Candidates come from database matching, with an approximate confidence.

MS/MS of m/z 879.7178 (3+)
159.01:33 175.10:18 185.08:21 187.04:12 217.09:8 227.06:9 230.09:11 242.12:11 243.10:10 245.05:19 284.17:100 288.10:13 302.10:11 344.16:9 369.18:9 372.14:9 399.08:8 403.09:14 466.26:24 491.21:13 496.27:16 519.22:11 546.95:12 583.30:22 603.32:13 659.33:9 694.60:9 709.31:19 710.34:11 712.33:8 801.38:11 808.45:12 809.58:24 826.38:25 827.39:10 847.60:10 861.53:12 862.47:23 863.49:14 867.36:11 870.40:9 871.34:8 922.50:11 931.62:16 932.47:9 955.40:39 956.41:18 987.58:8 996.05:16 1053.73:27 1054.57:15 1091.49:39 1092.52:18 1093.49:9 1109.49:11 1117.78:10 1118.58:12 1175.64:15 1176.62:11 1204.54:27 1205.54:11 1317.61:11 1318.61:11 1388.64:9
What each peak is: 185.08 [y1+] | 284.17 [y2+] | 399.08 [y3+] | 496.27 [y4+] | 583.30 [y5+] | 712.33 [y6+] | 826.38 [y7+] | 955.40 [y8+] | 1091.49 [y9+] | 1204.54 [y10+] | 1317.61 [y11+] | 659.33 [y11++] | 1388.64 [y12+] | 809.58 [y14++] | 867.36 [y15++] | 931.62 [y16++] | 996.05 [y17++] | 1053.73 [y18++] | 1175.64 [y20++] | 159.01 [b2+] | 288.10 [b3+] | 403.09 [b4+] | 827.39 [y7+ M+1] | 956.41 [y8+ M+1] | 1092.52 [y9+ M+1] | 1205.54 [y10+ M+1] | 1318.61 [y11+ M+1]
Possible peptides:
- TGEDEDEEDNDALLK(+8)ENESPDVR(+10) (confidence 99%)
PTMs: a heavy SILAC label on K15 and a heavy SILAC label on R23
Chemical formula: C92[13C]12H163N23[15N]6O50
Precursor error: -0.5 ppm
Intensity explained: 56%
From protein: THO complex subunit 1 (THOC1, Q96FV9)
Residues: 542-564
Species: Homo sapiens
Observed mass: 2636.132 Da

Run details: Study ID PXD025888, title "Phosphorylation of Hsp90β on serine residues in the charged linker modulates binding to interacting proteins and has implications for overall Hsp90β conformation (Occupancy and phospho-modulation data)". The sample analysed here came from Homo sapiens. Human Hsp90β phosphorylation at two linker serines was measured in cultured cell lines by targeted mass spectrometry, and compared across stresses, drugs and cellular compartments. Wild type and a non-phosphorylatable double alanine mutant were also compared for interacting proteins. The mass spectrometer was Orbitrap Fusion. MS2 resolution: low (0.5 m/z tolerance).